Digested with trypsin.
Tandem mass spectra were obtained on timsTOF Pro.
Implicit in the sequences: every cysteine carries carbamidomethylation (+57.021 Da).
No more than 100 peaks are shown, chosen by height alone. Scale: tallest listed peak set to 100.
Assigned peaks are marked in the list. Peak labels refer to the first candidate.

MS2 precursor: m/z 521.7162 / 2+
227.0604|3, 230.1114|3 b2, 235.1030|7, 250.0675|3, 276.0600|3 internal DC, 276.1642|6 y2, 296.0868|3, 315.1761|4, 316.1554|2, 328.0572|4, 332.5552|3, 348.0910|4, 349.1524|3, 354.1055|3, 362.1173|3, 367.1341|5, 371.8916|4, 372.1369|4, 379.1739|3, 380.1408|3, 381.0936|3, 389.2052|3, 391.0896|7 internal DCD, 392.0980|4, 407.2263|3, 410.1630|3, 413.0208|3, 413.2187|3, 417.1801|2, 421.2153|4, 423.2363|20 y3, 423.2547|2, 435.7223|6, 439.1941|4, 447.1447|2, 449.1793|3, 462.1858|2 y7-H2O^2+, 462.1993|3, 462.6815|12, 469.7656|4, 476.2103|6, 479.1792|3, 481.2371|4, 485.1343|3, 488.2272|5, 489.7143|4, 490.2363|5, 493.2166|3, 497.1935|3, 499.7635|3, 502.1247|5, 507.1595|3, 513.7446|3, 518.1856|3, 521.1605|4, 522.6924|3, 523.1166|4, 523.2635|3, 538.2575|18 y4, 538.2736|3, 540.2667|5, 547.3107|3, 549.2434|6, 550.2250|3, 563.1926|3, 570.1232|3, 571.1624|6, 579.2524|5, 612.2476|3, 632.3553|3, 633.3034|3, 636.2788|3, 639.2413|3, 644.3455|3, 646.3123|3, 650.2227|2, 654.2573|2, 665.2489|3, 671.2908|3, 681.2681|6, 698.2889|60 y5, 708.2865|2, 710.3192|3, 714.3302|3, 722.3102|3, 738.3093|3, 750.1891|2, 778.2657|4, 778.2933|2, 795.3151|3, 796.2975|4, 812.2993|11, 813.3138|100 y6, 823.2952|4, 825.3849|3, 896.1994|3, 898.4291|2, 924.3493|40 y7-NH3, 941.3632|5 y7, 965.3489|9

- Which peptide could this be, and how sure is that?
  TQDCDFTR
Match confidence: 99%

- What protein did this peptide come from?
  Serotransferrin (tfa, A0A8D0AFZ3, Sander lucioperca), residues 477 to 484.

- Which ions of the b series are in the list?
  b2.

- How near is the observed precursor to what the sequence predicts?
  We calculate m/z 521.7166, so the error is -0.7 ppm.

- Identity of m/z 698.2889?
  Identity of m/z 698.2889: y5 - the last 5 residues (CDFTR), charge 1+.